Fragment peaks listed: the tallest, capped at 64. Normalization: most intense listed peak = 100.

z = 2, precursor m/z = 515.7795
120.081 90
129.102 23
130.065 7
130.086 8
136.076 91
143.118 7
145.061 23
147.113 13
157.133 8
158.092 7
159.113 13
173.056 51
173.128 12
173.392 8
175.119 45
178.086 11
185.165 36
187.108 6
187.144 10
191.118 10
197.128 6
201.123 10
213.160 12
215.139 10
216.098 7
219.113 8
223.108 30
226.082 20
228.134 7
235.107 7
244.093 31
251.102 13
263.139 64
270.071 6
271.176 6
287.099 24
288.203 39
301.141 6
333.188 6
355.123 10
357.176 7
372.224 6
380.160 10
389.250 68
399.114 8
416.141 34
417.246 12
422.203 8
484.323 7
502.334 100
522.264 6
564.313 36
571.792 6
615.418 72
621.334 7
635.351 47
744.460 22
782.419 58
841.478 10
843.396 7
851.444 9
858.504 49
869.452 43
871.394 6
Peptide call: [Carbamyl]-ENELLTLR [90%]
Mods: carbamylation on the N-terminus; Precursor error: -1.0 ppm; Bond coverage: 7 of 7; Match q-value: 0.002; Neutral mass: 1029.544 Da; Residues whose order the peaks leave open: none
Assignments: 175.119 [y1] | 288.203 [y2] | 389.250 [y3] | 502.334 [y4] | 615.418 [y5] | 744.460 [y6] | 858.504 [y7] | 173.056 [b1] | 287.099 [b2] | 416.141 [b3] | 158.092 [y1-NH3] | 271.176 [y2-NH3] | 372.224 [y3-NH3] | 484.323 [y4-H2O] | 841.478 [y7-NH3] | 270.071 [b2-NH3] | 399.114 [b3-NH3] | 145.061 [a1] | 187.144 [int(LT-CO)] | 197.128 [int(LT-H2O)] | 215.139 [int(LT)] | 216.098 [int(NE-CO)] | 226.082 [int(NE-H2O)] | 244.093 [int(NE)] | 357.176 [int(NEL)]

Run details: Sample details: organism: human gut microbiota; material: fecal microbes (stool). For digestion, trypsin was used. Instrument: Orbitrap Fusion (fragmentation by HCD).